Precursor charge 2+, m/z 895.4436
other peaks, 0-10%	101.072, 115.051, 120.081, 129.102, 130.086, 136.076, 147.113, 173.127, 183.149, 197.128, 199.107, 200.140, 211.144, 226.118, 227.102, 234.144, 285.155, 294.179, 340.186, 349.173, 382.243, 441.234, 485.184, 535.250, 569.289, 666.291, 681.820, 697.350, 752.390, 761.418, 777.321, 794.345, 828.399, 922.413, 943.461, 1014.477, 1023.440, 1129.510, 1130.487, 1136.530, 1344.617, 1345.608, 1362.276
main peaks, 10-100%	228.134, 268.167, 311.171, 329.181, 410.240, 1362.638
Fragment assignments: 101.072 Imm-Q; 129.102 y(1)-H2O; 130.086 y(1)-NH3; 147.113 y(1); 197.128 internal VP; 199.107 internal PE-CO; 200.140 a(2); 227.102 internal PE; 228.134 b(2); 311.171 b(3)-H2O; 329.181 b(3); 340.186 internal PEL; 410.240 b(4)-H2O; 441.234 internal PELT; 569.289 internal PELTQ; 666.291 y(5); 681.820 y(11)++; 697.350 internal PELTQQ; 777.321 y(6)-NH3; 794.345 y(6); 922.413 y(7); 1023.440 y(8); 1136.530 y(9); 1344.617 y(11)-H2O; 1345.608 y(11)-NH3; 1362.638 y(11)
Matches:
1. NLTVPELTQQM(+15.99)WDAK (0.50)
2. NLTVPELTQQMW(+15.99)DAK (0.45)
Precursor neutral mass: 1788.873 Da

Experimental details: Protease for the digest: trypsin. MS instrument: Q Exactive.